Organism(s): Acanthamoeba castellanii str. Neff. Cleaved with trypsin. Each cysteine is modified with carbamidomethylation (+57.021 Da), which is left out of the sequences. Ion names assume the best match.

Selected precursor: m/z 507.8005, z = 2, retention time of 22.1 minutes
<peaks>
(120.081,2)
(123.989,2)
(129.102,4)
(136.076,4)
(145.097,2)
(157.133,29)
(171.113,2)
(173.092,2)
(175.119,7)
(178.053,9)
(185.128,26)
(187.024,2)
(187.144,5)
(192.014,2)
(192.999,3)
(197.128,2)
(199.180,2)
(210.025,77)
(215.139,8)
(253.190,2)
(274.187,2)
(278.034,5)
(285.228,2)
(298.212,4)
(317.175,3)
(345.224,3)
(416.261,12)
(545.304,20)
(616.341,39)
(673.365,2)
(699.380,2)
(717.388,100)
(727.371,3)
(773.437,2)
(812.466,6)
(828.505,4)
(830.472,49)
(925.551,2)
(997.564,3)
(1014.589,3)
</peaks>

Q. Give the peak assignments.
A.
175.119 y1 +R
274.187 y2 +V
345.224 y3 +A
416.261 y4 +A
545.304 y5 +E
616.341 y6 +A
717.388 y7 +T
830.472 y8 +I
185.128 b2 +AL
298.212 b3 +I
699.380 y7-18
812.466 y8-18
925.551 y9-18
157.133 a2
1014.589 parent
145.097 int(TA-28)
171.113 int(AV)
173.092 int(TA)
187.144 int(IT-28)
197.128 int(IT-18)
215.139 int(IT)

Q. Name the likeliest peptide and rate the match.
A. ALITAEAAVR (99%)